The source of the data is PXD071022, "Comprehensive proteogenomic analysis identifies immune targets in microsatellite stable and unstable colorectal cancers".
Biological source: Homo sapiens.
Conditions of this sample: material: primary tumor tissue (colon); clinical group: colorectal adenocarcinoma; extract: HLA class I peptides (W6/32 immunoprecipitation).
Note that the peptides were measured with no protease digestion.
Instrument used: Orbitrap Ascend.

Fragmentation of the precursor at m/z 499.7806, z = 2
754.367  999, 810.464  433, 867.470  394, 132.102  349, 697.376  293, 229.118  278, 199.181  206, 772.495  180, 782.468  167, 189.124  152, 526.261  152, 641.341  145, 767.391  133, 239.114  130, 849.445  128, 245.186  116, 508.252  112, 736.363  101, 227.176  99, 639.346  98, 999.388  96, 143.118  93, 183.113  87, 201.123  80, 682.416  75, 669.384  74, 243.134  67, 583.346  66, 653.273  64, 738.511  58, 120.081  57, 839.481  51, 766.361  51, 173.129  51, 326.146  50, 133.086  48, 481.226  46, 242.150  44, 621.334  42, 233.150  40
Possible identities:
1. THSSLLDLI [0.99]
Formula: C44H75N11O15; Monoisotopic mass: 997.5444 Da; Error: +2.2 ppm; Bonds covered: 6 of 8
Annotation:
  132.102 y1
  173.129 int(SL-CO)
  183.113 int(SL-H2O)
  201.123 int(SL)
  227.176 y2-H2O
  229.118 int(LD)
  239.114 b2
  245.186 y2
  326.146 b3
  508.252 b5-H2O
  526.261 b5
  621.334 b6-H2O
  639.346 b6
  736.363 b7-H2O
  754.367 b7
  849.445 b8-H2O